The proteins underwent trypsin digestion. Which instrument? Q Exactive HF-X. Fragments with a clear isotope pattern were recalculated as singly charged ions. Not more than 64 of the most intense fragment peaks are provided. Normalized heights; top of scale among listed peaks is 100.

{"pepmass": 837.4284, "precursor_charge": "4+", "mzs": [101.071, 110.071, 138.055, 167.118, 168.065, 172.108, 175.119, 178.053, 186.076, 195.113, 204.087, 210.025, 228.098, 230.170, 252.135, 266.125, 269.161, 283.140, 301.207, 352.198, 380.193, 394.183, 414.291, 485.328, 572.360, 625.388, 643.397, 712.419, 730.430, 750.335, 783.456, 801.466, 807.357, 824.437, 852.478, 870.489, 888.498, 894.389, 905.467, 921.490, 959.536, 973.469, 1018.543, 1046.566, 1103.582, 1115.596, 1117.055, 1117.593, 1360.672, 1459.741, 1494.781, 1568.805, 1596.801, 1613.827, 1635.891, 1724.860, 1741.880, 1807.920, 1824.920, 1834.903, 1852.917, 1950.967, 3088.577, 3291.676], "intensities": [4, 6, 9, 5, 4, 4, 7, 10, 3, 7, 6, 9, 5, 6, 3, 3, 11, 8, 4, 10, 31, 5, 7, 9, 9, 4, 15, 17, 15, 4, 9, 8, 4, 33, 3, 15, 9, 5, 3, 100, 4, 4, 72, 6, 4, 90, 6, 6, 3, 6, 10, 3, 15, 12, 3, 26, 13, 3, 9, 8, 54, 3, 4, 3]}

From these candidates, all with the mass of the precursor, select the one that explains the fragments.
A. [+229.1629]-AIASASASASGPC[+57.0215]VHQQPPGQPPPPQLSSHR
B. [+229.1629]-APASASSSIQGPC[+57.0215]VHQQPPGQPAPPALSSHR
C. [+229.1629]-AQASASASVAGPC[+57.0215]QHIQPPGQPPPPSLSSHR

A - [+229.1629]-AIASASASASGPC[+57.0215]VHQQPPGQPPPPQLSSHR.

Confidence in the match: almost certain, 99%
Identified fragments: 175.12 y1, 824.44 y7, 921.49 y8, 1018.54 y9, 1115.60 y10, 1494.78 y14, 301.21 b1, 414.29 b2, 485.33 b3, 572.36 b4, 643.40 b5, 730.43 b6, 801.47 b7, 888.50 b8, 959.54 b9, 1046.57 b10, 1103.58 b11, 1360.67 b13, 1459.74 b14, 1596.80 b15, 1724.86 b16, 1852.92 b17, 625.39 b5-H2O, 712.42 b6-H2O, 783.46 b7-H2O, 870.49 b8-H2O, 1834.90 b17-H2O, 1568.81 a15, 1824.92 a17, 167.12 int PP-CO, 195.11 int PP, 252.14 int PPG, 266.13 int HQ, 283.14 int PGQ, 380.19 int QPPG, 394.18 int HQQ, 750.34 int PC[+57.0215]VHQQ, 101.07 Q immonium, 110.07 H immonium, 230.17 whole tag